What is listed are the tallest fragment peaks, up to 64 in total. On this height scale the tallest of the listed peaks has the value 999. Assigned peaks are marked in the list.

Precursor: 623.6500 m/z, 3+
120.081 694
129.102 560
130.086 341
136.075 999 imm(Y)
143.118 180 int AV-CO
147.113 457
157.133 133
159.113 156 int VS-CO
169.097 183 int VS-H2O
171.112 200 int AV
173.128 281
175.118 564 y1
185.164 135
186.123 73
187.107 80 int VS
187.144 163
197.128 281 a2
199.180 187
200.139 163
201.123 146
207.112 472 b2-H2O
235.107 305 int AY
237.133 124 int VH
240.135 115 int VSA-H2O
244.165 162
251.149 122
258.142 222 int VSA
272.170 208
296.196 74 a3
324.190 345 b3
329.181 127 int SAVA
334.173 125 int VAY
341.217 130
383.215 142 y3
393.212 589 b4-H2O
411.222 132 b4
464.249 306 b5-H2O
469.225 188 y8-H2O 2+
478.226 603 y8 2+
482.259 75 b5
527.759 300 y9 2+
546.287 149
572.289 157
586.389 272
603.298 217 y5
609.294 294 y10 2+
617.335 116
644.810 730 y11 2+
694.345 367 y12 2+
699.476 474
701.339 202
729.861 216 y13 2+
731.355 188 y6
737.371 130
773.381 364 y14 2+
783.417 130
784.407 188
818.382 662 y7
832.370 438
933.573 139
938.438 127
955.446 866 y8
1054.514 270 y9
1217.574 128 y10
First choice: (pyro)-QIVSAVAYVHSQGYAHR 0.99
Modified residues: cyclisation to pyroglutamate on the N-terminus
Calculated mass: 1867.9329 Da
Explained intensity: 63%
Species: Homo sapiens
Precursor neutral mass: 1867.928 Da
Order not fixed by the main ion series: Q1-V3, G13-Y14, A15-H16

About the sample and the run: Sampled organism(s): Homo sapiens. Experimental condition: run type: fraction series; strain: HEK293; material: cells; dose: 1 mg peptide; fraction: 06. Proteolysis: trypsin. Peptides were fragmented with HCD.